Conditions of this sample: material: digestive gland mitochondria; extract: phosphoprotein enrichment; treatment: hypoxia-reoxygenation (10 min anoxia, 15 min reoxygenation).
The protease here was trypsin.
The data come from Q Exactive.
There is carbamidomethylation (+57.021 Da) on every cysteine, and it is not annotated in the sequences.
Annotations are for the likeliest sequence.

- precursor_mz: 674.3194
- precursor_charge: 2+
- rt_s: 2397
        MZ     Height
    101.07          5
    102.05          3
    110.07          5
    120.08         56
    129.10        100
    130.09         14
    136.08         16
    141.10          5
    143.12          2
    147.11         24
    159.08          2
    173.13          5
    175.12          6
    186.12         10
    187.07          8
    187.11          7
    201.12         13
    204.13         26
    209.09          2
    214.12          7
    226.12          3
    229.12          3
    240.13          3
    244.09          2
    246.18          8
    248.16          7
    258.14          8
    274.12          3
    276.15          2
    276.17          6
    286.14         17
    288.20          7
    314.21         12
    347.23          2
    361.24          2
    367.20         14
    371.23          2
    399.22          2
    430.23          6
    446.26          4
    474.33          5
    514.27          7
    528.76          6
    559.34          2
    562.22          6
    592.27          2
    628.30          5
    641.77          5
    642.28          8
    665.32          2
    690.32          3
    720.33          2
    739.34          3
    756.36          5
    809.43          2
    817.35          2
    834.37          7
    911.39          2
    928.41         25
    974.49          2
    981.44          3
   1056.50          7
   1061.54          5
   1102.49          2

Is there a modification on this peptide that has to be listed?
No.

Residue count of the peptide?
Peptide length = 12 residues.

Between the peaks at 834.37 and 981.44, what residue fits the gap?
With a residue mass of 147.07, phenylalanine (F) matches the gap of 147.07.

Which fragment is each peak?
y1+	147.11
y2+	204.13
y3+	367.20
y4+	514.27
y5+	628.30
y6+	756.36
y8+	928.41
y9+	1056.50
y9++	528.76
b6+	592.27
b7+	720.33
b8+	834.37
b9+	981.44
y1-H2O+	129.10
y1-NH3+	130.09
y2-H2O+	186.12
y2-NH3+	187.11
y6-NH3+	739.34
y8-NH3+	911.39
b3-H2O+	274.12
b8-NH3+	817.35
internal DQ	244.09
internal FK	276.17
immonium Q	101.07
immonium F	120.08
immonium Y	136.08

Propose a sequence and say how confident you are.
GSFKGDQNFYGK
Conf.: almost certain
Alternative assignments: none close

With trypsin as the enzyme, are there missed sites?
1, on the C-terminal side of K4.